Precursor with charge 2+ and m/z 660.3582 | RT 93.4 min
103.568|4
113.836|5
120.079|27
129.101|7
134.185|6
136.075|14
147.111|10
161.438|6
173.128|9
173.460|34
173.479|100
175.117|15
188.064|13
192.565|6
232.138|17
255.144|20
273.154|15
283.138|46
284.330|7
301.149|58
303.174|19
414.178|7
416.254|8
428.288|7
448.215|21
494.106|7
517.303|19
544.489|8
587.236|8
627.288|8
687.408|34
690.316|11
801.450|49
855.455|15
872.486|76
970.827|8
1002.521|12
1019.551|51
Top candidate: [Carbamyl]-GSLFANGITLAGR - strong
Modifications: carbamylation on the N-terminus
Theoretical neutral mass: 1318.6993 Da
Explained intensity: 64%
Observed mass: 1318.702 Da
Fragment assignments:
m/z 120.079: F immonium
m/z 175.117: y1+
m/z 188.064: b2+
m/z 232.138: y2+
m/z 273.154: a3+
m/z 283.138: b3-H2O+
m/z 301.149: b3+
m/z 303.174: y3+
m/z 416.254: y4+
m/z 448.215: b4+
m/z 517.303: y5+
m/z 687.408: y7+
m/z 690.316: b7+
m/z 801.450: y8+
m/z 855.455: y9-NH3+
m/z 872.486: y9+
m/z 1002.521: y10-NH3+
m/z 1019.551: y10+

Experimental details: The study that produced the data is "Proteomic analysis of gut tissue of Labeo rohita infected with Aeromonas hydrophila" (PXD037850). The sample was sourced from Labeo rohita. Sample details: material: intestine tissue; treatment: vehicle (PBS injection); time: 48 hours post infection. Enzyme used for proteolysis: trypsin. Recorded with HCD fragmentation (instrument: Orbitrap Fusion).